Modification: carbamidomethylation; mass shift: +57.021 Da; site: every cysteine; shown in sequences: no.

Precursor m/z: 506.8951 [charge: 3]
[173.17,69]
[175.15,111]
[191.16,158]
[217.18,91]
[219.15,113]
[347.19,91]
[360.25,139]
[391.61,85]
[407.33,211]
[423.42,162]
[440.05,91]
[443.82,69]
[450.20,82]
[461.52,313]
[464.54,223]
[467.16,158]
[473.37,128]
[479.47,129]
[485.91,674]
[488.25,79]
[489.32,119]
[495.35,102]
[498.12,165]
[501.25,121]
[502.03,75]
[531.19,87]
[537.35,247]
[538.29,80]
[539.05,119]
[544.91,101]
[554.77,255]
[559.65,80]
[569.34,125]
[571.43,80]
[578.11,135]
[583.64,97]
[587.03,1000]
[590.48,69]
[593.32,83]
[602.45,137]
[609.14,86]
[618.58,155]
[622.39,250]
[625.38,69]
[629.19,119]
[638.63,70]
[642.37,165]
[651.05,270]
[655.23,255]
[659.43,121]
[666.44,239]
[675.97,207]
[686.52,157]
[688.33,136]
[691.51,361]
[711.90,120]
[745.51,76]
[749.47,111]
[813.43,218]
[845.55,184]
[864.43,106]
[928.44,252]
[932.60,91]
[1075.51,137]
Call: M[Oxidation]AGAPFDFESM[Oxidation]KR - 99%
PTMs: oxidation on M1 and oxidation on M11
Elemental formula: C65H99N17O21S2
From protein: Rab GDP dissociation inhibitor (GDI1, A0A6J0TM46)
Species: Pogona vitticeps
Order not fixed by the main ion series: M11-K12
Annotated peaks:
175.15: y1
191.16: a2
219.15: b2
347.19: b4
407.33: y6²⁺
450.20: y3
501.25: prec-H2O³⁺
537.35: y4
587.03: y9²⁺
622.39: y10²⁺
651.05: y11²⁺
666.44: y5
686.52: y12²⁺
688.33: b7-H2O
813.43: y6
928.44: y7
1075.51: y8

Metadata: The origin of the sample is Pogona vitticeps. Digestion was done with trypsin. What were the spectra measured on? Orbitrap Fusion Lumos. The fragment scans are low resolution (about ±0.5 m/z).